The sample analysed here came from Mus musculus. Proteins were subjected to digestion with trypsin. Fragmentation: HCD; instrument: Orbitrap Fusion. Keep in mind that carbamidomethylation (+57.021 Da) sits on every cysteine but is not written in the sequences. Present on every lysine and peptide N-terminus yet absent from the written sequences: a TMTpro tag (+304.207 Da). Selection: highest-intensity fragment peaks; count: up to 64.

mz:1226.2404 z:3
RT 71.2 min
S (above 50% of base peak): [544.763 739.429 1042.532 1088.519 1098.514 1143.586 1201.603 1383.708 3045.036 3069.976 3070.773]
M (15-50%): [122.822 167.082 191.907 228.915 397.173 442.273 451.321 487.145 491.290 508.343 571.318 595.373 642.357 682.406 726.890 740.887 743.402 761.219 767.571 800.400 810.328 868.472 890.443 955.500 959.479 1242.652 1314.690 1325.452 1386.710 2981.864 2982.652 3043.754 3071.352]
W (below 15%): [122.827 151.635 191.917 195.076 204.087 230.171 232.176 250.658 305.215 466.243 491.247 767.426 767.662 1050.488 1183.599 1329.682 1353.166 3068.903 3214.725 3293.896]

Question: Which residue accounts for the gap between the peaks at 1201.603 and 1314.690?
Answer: The distance between the peaks is 113.087, which fits the residue mass of leucine or isoleucine (L/I), 113.084.

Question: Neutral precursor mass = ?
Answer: 3675.699 Da; that is (m/z − 1.00728) times 3.

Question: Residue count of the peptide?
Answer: It has 31 residues.

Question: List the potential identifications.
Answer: HEATSEEILS[+79.9663]PPSDSGGPDGSVTSSEGSSGK
ID confidence: 99%

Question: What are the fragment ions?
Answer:
m/z 305.22: intact tag
m/z 397.17: internal PPSD
m/z 442.27: b1
m/z 451.32: y1
m/z 508.34: y2
m/z 544.76: b7++
m/z 571.32: b2
m/z 595.37: y3
m/z 642.36: b3
m/z 682.41: y4
m/z 739.43: y5
m/z 740.89: b11-H3PO4++
m/z 743.40: b4
m/z 868.47: y6
m/z 890.44: b14-H3PO4++
m/z 955.50: y7
m/z 959.48: b6
m/z 1042.53: y8
m/z 1088.52: b7
m/z 1098.51: y21++
m/z 1143.59: y9
m/z 1183.60: b8-H2O
m/z 1201.60: b8
m/z 1242.65: y10
m/z 1314.69: b9
m/z 1329.68: y11
m/z 1383.71: b10-H3PO4
m/z 1386.71: y12

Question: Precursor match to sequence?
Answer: m/z calculated: 1226.2380. Resulting error: +1.9 ppm.

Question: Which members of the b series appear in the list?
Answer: b1, b2, b3, b4, b6, b7, b8 and b9.

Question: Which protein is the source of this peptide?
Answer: [F-actin]-monooxygenase MICAL3 (Mical3, Q8CJ19), residues 1656 to 1686.